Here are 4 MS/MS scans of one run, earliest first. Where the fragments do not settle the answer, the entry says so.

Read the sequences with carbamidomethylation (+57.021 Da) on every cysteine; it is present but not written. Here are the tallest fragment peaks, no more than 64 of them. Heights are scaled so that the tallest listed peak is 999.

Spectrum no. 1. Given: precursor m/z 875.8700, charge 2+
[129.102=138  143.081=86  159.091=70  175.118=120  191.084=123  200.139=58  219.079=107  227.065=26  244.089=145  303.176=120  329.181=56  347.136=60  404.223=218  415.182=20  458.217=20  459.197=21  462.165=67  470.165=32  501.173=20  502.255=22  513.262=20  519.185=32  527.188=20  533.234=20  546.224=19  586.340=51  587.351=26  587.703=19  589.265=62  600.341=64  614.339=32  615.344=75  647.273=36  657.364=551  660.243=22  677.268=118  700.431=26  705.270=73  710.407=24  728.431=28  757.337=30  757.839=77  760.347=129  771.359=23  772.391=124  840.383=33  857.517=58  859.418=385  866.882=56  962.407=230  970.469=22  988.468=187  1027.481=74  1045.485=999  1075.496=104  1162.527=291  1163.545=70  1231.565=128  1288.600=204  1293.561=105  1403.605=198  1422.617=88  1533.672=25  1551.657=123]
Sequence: SMQDGWGESDGPVTGAR with an M+1 precursor (confidence 90%)
Peaks accounted for:
[129.102=138[unassigned]  143.081=86[unassigned]  159.091=70[imm W]  175.118=120[y1]  191.084=123[a2]  200.139=58[unassigned]  219.079=107[b2]  227.065=26[unassigned]  244.089=145[internal QD]  303.176=120[y3]  329.181=56[internal VTGA]  347.136=60[b3]  404.223=218[y4]  415.182=20[unassigned]  458.217=20[unassigned]  459.197=21[unassigned]  462.165=67[b4]  470.165=32[unassigned]  501.173=20[b5-H2O]  502.255=22[unassigned]  513.262=20[unassigned]  519.185=32[b5]  527.188=20[unassigned]  533.234=20[unassigned]  546.224=19[unassigned]  586.340=51[unassigned]  587.351=26[unassigned]  587.703=19[unassigned]  589.265=62[unassigned]  600.341=64[y6]  614.339=32[unassigned]  615.344=75[unassigned]  647.273=36[unassigned]  657.364=551[y7]  660.243=22[unassigned]  677.268=118[a6]  700.431=26[unassigned]  705.270=73[b6]  710.407=24[unassigned]  728.431=28[unassigned]  757.337=30[y15-H2O²⁺]  757.839=77[y15-H2O²⁺ isotope]  760.347=129[unassigned]  771.359=23[unassigned]  772.391=124[y8]  840.383=33[unassigned]  857.517=58[unassigned]  859.418=385[y9]  866.882=56[unassigned]  962.407=230[unassigned]  970.469=22[unassigned]  988.468=187[y10]  1027.481=74[y11-H2O]  1045.485=999[y11]  1075.496=104[unassigned]  1162.527=291[unassigned]  1163.545=70[unassigned]  1231.565=128[y12]  1288.600=204[unassigned]  1293.561=105[unassigned]  1403.605=198[y14]  1422.617=88[unassigned]  1533.672=25[unassigned]  1551.657=123[unassigned]]

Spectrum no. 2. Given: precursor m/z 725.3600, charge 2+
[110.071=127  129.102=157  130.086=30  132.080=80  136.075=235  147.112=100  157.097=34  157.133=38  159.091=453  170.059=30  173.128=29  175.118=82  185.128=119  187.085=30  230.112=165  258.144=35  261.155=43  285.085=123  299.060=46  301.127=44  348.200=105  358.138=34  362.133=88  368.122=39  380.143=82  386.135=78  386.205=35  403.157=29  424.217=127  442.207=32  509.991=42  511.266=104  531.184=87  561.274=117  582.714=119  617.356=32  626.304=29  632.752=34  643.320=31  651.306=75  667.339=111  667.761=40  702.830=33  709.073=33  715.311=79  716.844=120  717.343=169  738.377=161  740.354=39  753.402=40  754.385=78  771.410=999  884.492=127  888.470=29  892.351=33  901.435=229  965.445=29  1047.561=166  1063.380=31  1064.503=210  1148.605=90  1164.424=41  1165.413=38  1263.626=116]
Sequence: WN[Deamidated]TYIPLHYNK (confidence 99%)
Peaks accounted for:
[110.071=127[imm H]  129.102=157[y1-H2O]  130.086=30[y1-NH3]  132.080=80[unassigned]  136.075=235[imm Y]  147.112=100[y1]  157.097=34[unassigned]  157.133=38[unassigned]  159.091=453[imm W]  170.059=30[unassigned]  173.128=29[unassigned]  175.118=82[unassigned]  185.128=119[unassigned]  187.085=30[unassigned]  230.112=165[unassigned]  258.144=35[unassigned]  261.155=43[y2]  285.085=123[b2-NH3]  299.060=46[unassigned]  301.127=44[internal HY]  348.200=105[internal PLH]  358.138=34[unassigned]  362.133=88[internal N[Deamidated]TY-H2O]  368.122=39[unassigned]  380.143=82[internal N[Deamidated]TY]  386.135=78[b3-NH3]  386.205=35[y6²⁺]  403.157=29[b3]  424.217=127[y3]  442.207=32[unassigned]  509.991=42[unassigned]  511.266=104[internal PLHY]  531.184=87[unassigned]  561.274=117[y4]  582.714=119[unassigned]  617.356=32[unassigned]  626.304=29[unassigned]  632.752=34[unassigned]  643.320=31[unassigned]  651.306=75[unassigned]  667.339=111[unassigned]  667.761=40[unassigned]  702.830=33[unassigned]  709.073=33[unassigned]  715.311=79[unassigned]  716.844=120[p-NH3²⁺]  717.343=169[p-NH3²⁺ isotope]  738.377=161[unassigned]  740.354=39[unassigned]  753.402=40[unassigned]  754.385=78[y6-NH3]  771.410=999[y6]  884.492=127[y7]  888.470=29[unassigned]  892.351=33[unassigned]  901.435=229[unassigned]  965.445=29[unassigned]  1047.561=166[y8]  1063.380=31[unassigned]  1064.503=210[unassigned]  1148.605=90[y9]  1164.424=41[unassigned]  1165.413=38[unassigned]  1263.626=116[y10]]

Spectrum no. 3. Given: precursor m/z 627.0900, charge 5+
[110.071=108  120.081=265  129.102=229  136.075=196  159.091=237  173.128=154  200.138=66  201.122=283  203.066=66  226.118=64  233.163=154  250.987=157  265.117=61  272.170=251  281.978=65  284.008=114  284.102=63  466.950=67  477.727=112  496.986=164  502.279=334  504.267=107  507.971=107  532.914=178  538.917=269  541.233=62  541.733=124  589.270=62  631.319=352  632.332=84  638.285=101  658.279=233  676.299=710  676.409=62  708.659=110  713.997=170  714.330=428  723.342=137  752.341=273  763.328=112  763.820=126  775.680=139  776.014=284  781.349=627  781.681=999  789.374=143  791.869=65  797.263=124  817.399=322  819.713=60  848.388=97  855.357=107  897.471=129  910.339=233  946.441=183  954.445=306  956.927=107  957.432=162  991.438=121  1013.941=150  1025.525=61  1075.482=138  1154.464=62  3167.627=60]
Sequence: AKEEMSLSDLNSQDRVDHEEWEMVPR with an M+1 precursor (confidence 90%)
Peaks accounted for:
[110.071=108[imm H]  120.081=265[unassigned]  129.102=229[unassigned]  136.075=196[unassigned]  159.091=237[imm W]  173.128=154[internal SL-CO]  200.138=66[b2]  201.122=283[internal SL]  203.066=66[internal SD]  226.118=64[unassigned]  233.163=154[unassigned]  250.987=157[unassigned]  265.117=61[unassigned]  272.170=251[y2]  281.978=65[unassigned]  284.008=114[unassigned]  284.102=63[unassigned]  466.950=67[unassigned]  477.727=112[unassigned]  496.986=164[unassigned]  502.279=334[y4]  504.267=107[unassigned]  507.971=107[unassigned]  532.914=178[unassigned]  538.917=269[unassigned]  541.233=62[unassigned]  541.733=124[unassigned]  589.270=62[unassigned]  631.319=352[y5]  632.332=84[unassigned]  638.285=101[y15³⁺]  658.279=233[b6-H2O]  676.299=710[b6]  676.409=62[unassigned]  708.659=110[unassigned]  713.997=170[y17³⁺]  714.330=428[y17³⁺ isotope]  723.342=137[unassigned]  752.341=273[y18³⁺]  763.328=112[unassigned]  763.820=126[unassigned]  775.680=139[unassigned]  776.014=284[unassigned]  781.349=627[y19³⁺]  781.681=999[y19³⁺ isotope]  789.374=143[b7]  791.869=65[y12²⁺]  797.263=124[unassigned]  817.399=322[y6]  819.713=60[unassigned]  848.388=97[unassigned]  855.357=107[unassigned]  897.471=129[unassigned]  910.339=233[unassigned]  946.441=183[y7]  954.445=306[unassigned]  956.927=107[y15²⁺]  957.432=162[y15²⁺ isotope]  991.438=121[b9]  1013.941=150[y16²⁺]  1025.525=61[unassigned]  1075.482=138[y8]  1154.464=62[unassigned]  3167.627=60[unassigned]]

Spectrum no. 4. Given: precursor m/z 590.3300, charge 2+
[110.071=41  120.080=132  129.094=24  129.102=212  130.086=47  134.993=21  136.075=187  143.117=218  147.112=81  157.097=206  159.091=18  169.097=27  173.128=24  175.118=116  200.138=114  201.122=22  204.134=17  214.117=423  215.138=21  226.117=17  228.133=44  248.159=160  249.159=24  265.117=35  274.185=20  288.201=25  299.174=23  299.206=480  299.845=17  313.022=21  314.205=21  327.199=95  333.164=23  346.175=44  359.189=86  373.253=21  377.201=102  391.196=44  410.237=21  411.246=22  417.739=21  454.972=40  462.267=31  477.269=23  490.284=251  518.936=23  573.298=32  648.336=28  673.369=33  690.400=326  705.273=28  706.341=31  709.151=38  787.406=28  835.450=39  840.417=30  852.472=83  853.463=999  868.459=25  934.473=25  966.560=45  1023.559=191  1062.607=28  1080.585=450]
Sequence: VGGIYTVLQ[Deamidated]TK (confidence 70%); or VGGIYTVIQ[Deamidated]TK (confidence 30%)
The sequence fits with Ile and with Leu.
Peaks accounted for under the best match:
[110.071=41[unassigned]  120.080=132[unassigned]  129.094=24[unassigned]  129.102=212[a2]  130.086=47[y1-NH3]  134.993=21[unassigned]  136.075=187[imm Y]  143.117=218[unassigned]  147.112=81[y1]  157.097=206[b2]  159.091=18[unassigned]  169.097=27[unassigned]  173.128=24[internal TV-CO]  175.118=116[unassigned]  200.138=114[unassigned]  201.122=22[internal TV]  204.134=17[unassigned]  214.117=423[b3]  215.138=21[unassigned]  226.117=17[unassigned]  228.133=44[internal GGI]  248.159=160[y2]  249.159=24[unassigned]  265.117=35[internal YT]  274.185=20[unassigned]  288.201=25[unassigned]  299.174=23[unassigned]  299.206=480[a4]  299.845=17[unassigned]  313.022=21[unassigned]  314.205=21[internal TVL]  327.199=95[b4]  333.164=23[unassigned]  346.175=44[unassigned]  359.189=86[y3-H2O]  373.253=21[unassigned]  377.201=102[y3]  391.196=44[internal GGIY]  410.237=21[unassigned]  411.246=22[unassigned]  417.739=21[unassigned]  454.972=40[unassigned]  462.267=31[unassigned]  477.269=23[internal IYTV]  490.284=251[y4]  518.936=23[unassigned]  573.298=32[b6-H2O]  648.336=28[unassigned]  673.369=33[y6-NH3]  690.400=326[y6]  705.273=28[unassigned]  706.341=31[unassigned]  709.151=38[unassigned]  787.406=28[unassigned]  835.450=39[y7-H2O]  840.417=30[unassigned]  852.472=83[unassigned]  853.463=999[y7]  868.459=25[unassigned]  934.473=25[unassigned]  966.560=45[unassigned]  1023.559=191[y9]  1062.607=28[unassigned]  1080.585=450[y10]]

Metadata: The sample under study is from Homo sapiens. The protein sample was treated with trypsin for digestion. These are HCD spectra.